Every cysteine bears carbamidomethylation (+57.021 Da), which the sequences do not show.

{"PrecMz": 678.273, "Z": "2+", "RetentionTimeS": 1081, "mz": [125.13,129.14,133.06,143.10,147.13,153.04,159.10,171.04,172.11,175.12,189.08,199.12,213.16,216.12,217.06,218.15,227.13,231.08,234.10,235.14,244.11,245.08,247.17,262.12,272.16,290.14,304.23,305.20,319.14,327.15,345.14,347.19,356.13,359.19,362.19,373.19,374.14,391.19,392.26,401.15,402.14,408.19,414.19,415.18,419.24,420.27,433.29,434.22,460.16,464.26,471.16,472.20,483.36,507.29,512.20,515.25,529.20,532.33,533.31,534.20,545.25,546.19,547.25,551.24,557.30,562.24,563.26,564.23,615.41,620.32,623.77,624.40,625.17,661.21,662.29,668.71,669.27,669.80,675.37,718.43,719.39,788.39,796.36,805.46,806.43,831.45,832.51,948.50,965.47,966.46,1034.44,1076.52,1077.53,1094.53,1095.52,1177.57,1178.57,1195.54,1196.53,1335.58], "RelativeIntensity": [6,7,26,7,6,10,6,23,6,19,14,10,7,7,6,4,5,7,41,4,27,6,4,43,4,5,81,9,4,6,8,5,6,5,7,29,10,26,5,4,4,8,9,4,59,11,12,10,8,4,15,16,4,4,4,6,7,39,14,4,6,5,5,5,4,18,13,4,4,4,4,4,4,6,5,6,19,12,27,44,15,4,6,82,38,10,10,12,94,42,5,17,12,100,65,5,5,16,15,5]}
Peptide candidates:
1. CTECSWIDER	high, 99%
Backbone bonds with an ion: 9 of 9; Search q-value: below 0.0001; Protein's organism: Nitrosopumilus maritimus; Neutral mass: 1354.531 Da
Explained peaks: 1094.53: y8+ | 965.47: y7+ | 805.46: y6+ | 304.23: y2+ | 1095.52: y8+ 13C | 419.24: y3+ | 718.43: y5+ | 262.12: b2+ | 966.46: y7+ 13C | 234.10: a2+ | 532.33: y4+ | 806.43: y6+ 13C | 373.19: b3-H2O+ | 244.11: b2-H2O+ | 133.06: a1+ | 391.19: b3+ | 175.12: y1+ | 669.27: prec-H2O++ | 1076.52: y8-H2O+ | 1195.54: y9+ | 719.39: y5+ 13C | 1196.53: y9+ 13C | 533.31: y4+ 13C | 948.50: y7-NH3+ | 420.27: y3+ 13C | 374.14: b3-H2O+ 13C | 515.25: y4-NH3+ | 159.10: W immonium | 796.36: a6+ | 551.24: b4+ | 1034.44: b8-H2O+ | 1177.57: y9-H2O+ | 392.26: b3+ 13C | 483.36: y7++ | 402.14: y3-NH3+ | 620.32: b5-H2O+ | 788.39: y6-NH3+ | 401.15: y3-H2O+

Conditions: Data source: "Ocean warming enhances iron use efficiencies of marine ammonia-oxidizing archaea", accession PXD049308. The sample was taken from Nitrosopumilus maritimus SCM1. Experimental condition: strain: SCM1; material: whole cells; medium: trace metal clean medium with 1 mM ammonia. Proteolysis was carried out with trypsin. The mass spectrometer used for acquisition was Orbitrap Fusion. The fragment scans are low resolution (about ±0.5 m/z).